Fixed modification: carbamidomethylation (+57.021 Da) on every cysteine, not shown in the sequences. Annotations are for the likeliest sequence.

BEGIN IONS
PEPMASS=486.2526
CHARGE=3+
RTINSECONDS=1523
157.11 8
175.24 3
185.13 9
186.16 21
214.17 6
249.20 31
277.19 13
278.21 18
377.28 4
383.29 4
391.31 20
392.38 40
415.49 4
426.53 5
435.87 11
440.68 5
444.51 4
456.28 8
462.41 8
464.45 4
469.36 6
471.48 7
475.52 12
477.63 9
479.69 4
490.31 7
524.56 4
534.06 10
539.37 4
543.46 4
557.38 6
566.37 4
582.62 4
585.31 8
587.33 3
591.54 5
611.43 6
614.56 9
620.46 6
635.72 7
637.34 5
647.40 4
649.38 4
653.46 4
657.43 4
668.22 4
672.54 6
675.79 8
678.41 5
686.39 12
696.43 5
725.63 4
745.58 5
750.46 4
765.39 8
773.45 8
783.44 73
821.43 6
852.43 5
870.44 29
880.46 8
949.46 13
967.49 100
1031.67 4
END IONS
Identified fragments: 456.28 (y4), 585.31 (y5), 686.39 (y6), 783.44 (y7), 392.38 (y7²⁺), 870.44 (y8), 435.87 (y8²⁺), 967.49 (y9), 534.06 (y10²⁺), 672.54 (y12²⁺), 277.19 (b2), 391.31 (b3), 490.31 (b4), 587.33 (b5), 620.46 (b11²⁺), 765.39 (y7-H2O), 852.43 (y8-H2O), 949.46 (y9-H2O), 475.52 (y9-H2O²⁺), 249.20 (a2)
Candidate sequences:
* LYNVPSPTEHTAK (almost certain)
Modifications: none
Formula: C65H101N17O21
Mass error: +0.1 ppm
Backbone bonds with an ion: 10 of 12
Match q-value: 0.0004

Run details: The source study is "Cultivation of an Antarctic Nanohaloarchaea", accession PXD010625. Peptides were generated by digestion with trypsin. For these measurements the instrument was Orbitrap Fusion Lumos. Fragment m/z values are accurate only to about 0.5.